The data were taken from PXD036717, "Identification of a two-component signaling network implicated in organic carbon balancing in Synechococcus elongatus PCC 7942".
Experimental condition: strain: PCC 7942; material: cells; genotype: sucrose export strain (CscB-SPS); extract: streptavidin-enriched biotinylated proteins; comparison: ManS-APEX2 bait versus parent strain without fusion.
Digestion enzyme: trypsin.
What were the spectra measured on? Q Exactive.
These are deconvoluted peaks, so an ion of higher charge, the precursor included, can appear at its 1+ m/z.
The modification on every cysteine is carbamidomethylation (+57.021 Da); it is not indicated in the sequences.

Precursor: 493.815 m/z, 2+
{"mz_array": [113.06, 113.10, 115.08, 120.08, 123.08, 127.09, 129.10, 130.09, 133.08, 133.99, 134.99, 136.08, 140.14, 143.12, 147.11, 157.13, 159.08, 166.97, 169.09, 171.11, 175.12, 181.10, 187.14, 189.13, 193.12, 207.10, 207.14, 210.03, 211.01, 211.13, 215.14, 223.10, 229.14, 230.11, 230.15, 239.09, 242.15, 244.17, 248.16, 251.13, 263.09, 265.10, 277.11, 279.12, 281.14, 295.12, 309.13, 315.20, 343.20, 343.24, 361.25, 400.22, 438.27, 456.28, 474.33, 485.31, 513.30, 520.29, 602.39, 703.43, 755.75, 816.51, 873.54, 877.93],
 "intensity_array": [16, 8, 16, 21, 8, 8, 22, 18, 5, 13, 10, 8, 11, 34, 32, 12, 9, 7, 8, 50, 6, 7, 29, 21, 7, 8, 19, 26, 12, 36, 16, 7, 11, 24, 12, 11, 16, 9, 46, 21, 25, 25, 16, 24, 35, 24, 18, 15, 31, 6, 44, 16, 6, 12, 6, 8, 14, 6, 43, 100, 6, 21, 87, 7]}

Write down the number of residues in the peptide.
10 residues.

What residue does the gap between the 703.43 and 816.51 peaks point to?
They sit 113.08 apart, and that matches leucine or isoleucine (L/I) (residue mass 113.08).

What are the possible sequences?
IGITGAILTK
Match probability: 99%

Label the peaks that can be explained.
147.11 → y1
248.16 → y2
361.25 → y3
474.33 → y4
602.39 → y6
703.43 → y7
816.51 → y8
873.54 → y9
171.11 → b2
513.30 → b6
129.10 → y1-18
130.09 → y1-17
230.15 → y2-18
343.24 → y3-18
143.12 → a2
485.31 → a6
159.08 → internal-TG
187.14 → internal-IT-28
215.14 → internal-IT
230.11 → internal-TGA
242.15 → internal-GAI
343.20 → internal-ITGA